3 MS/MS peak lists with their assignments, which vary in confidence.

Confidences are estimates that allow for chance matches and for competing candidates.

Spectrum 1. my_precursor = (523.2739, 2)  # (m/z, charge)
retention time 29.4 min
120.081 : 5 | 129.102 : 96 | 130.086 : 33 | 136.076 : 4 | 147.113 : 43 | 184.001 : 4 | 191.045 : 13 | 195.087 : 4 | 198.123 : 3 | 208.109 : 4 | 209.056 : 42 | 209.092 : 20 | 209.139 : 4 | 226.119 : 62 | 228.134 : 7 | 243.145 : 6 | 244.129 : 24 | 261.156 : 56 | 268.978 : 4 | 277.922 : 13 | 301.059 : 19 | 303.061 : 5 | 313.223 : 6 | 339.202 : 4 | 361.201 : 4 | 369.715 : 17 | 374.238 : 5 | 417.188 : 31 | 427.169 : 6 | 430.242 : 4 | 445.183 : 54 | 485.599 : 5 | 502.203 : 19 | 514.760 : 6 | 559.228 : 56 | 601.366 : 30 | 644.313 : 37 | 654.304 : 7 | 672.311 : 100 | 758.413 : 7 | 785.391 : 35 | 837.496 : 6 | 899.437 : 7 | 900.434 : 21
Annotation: y_1 (147.113); y_2 (261.156); y_3 (374.238); y_6 (601.366); y_7²⁺ (369.715); y_8 (837.496); b_2 (209.056); b_4 (445.183); b_5 (502.203); b_6 (559.228); b_7 (672.311); b_8 (785.391); b_9 (899.437); y_1-H2O (129.102); y_1-NH3 (130.086); y_2-H2O (243.145); y_2-NH3 (244.129); y_7-NH3²⁺ (361.201); b_2-H2O (191.045); b_4-H2O (427.169); b_7-H2O (654.304); a_4 (417.188); a_7 (644.313); precursor-NH3²⁺ (514.760); internal HG (195.087); internal IN (228.134)
Ranking: {"EGVHGGLINK, carrying a sodium ion in place of a proton (+21.982 Da) at an undetermined site": 0.90}
Species: Homo sapiens

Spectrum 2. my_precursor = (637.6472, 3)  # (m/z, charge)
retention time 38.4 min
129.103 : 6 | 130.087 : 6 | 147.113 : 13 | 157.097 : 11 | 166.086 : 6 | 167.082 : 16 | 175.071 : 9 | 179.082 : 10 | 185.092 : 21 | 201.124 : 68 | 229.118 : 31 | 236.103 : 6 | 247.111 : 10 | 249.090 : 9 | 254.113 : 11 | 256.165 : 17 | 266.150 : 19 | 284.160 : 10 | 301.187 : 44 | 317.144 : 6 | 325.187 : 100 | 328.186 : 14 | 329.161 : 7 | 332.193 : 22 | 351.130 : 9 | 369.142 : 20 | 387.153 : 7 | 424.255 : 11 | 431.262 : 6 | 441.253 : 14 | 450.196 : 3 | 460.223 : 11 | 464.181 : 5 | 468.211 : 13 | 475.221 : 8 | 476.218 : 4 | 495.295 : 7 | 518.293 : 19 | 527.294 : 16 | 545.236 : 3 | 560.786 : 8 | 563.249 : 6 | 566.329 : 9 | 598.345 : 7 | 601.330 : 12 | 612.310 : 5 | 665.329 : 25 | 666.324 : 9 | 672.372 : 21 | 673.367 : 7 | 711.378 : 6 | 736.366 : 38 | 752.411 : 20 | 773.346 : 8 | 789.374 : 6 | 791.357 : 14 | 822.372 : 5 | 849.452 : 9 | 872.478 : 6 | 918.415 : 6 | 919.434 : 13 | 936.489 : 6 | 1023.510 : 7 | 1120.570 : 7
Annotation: no ion series assigned
Ranking: no confident match

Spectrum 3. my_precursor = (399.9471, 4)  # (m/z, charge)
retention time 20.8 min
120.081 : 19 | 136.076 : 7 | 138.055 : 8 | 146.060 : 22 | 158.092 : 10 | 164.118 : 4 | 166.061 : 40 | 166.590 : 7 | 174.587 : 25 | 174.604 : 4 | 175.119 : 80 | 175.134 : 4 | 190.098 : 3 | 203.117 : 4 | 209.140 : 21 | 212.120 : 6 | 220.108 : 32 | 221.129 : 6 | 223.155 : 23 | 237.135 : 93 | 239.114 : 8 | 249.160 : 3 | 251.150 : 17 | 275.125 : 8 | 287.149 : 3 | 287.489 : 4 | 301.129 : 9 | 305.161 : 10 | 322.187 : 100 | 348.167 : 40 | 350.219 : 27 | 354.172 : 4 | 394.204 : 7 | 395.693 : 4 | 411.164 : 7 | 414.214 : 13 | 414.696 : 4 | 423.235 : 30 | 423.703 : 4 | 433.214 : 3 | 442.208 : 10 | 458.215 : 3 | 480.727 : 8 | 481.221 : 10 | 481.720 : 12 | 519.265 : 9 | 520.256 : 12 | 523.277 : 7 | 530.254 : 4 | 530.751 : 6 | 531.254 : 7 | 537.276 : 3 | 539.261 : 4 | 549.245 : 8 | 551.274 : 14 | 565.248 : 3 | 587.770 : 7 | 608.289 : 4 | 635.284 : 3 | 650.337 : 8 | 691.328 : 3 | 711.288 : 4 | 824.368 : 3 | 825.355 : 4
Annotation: y_1 (175.119); y_2 (322.187); y_3 (423.235); y_3²⁺ (212.120); y_4 (537.276); b_2 (237.135); b_3 (350.219); b_5 (650.337); b_6²⁺ (394.204); b_9²⁺ (530.751); b_9³⁺ (354.172); b_10²⁺ (587.770); y_1-NH3 (158.092); y_2-NH3 (305.161); y_3-H2O²⁺ (203.117); y_4-H2O (519.265); y_4-NH3 (520.256); y_5-NH3 (635.284); a_2 (209.140); precursor-NH3⁴⁺ (395.693); internal HI-CO (223.155); internal HT (239.114); internal HI (251.150); internal HH (275.125); internal YH (301.129); internal HTGN[Deamidated] (411.164); internal HIY (414.214); internal HIYH (551.274); F immonium (120.081); Y immonium (136.076); b_9²⁺ iso1 (531.254)
Ranking: {"VHIYHHTGN[Deamidated]NTFR": 0.95}
Calculated monoisotopic mass: 1595.7593 Da
Precursor error: -0.0 ppm
Matched intensity: 65%
Species: Homo sapiens
Order not shown by the fragments: V1-H2, Y4-H5, T7-N9

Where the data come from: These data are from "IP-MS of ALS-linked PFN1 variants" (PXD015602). Derived from Homo sapiens. Immunoprecipitates run briefly into a 4-20% gel, single band excised, reduced, alkylated, in-gel trypsin digested; nanoLC (C18AQ, 60 min gradient) on Q Exactive, positive ESI, top-10 DDA with HCD. Cleaved with trypsin. Run on Q Exactive, fragmented with HCD.